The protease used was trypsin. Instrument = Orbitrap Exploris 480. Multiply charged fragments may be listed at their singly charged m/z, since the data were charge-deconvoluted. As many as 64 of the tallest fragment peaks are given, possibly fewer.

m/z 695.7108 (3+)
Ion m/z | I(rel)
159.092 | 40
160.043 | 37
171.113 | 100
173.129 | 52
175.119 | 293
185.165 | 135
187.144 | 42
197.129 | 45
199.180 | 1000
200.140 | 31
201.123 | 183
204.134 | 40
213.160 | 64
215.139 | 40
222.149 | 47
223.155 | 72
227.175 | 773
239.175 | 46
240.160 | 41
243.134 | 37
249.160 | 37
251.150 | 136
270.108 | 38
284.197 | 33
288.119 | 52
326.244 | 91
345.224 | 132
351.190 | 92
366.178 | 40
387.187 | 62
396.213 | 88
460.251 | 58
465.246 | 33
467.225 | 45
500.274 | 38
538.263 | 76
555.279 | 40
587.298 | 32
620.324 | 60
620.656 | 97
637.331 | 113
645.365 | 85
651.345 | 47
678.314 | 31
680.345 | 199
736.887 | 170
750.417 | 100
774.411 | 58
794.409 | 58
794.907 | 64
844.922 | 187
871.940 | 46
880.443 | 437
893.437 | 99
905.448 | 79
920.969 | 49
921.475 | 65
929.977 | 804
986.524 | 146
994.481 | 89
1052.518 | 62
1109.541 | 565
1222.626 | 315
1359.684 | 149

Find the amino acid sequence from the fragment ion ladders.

Precursor record: m/z 695.7108 | charge 3+ | neutral mass 2084.111 Da.

From a start of water plus a proton (19.018), the y ions read from the C-terminal end:
y1 175.119: +156.101 = R
y3 345.224: +170.105 = a gap that could be A + V, or G + L/I
y4 460.251: +115.027 = D
y5 645.365: +185.114 = K(+57.02)
y6 774.411: +129.046 = E
y7 905.448: +131.037 = M
y8 1052.518: +147.070 = F
y9 1109.541: +57.023 = G
y10 1222.626: +113.085 = L/I
y11 1359.684: +137.058 = H
The last y ion falls 725.43 short of MH+, which corresponds to a gap of unknown composition

The b ladder begins at 1.007 (a proton) and is read from the N-terminus:
b2 227.175: +226.168 = a gap consistent with L/I + L/I
b3 326.244: +99.069 = V

Across the two ladders, b 326.244 to the complement of y 1359.684: 400.20 = a gap of unknown composition

From these steps alone: <226.168>V<400.20>HLGFMEK[Carbamidomethyl]D<170.105>R. Leu and Ile weigh the same, so both are written L.

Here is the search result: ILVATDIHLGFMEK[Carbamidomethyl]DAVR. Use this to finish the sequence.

226.168 Da is IL, whose residues add up to 226.168.
400.20 Da is ATDI, whose residues add up to 400.196.
170.105 Da is AV, whose residues add up to 170.106.
Calculated mass 2084.109 Da; observed 2084.111 Da.

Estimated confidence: highly likely, 90%
Interpreted peaks: 171.113: int VA | 175.119: y1 | 185.165: int LV-CO | 199.180: a2 | 213.160: int LV | 223.155: int IH-CO | 227.175: b2 | 251.150: int IH | 270.108: int ATD-H2O | 284.197: int LVA | 288.119: int ATD | 326.244: b3 | 345.224: y3 | 366.178: int DIH | 387.187: int VATD | 460.251: y4 | 467.225: int TDIH | 555.279: y9(2+) | 587.298: y15(3+) | 620.324: y16(3+) | 620.656: y16(3+) isotope | 645.365: y5 | 680.345: y11(2+) | 736.887: y12(2+) | 774.411: y6 | 794.409: y13(2+) | 794.907: y13(2+) isotope | 844.922: y14(2+) | 880.443: y15(2+) | 905.448: y7 | 920.969: y16-H2O(2+) | 921.475: y16-H2O(2+) isotope | 929.977: y16(2+) | 986.524: y17(2+) | 1052.518: y8 | 1109.541: y9 | 1222.626: y10 | 1359.684: y11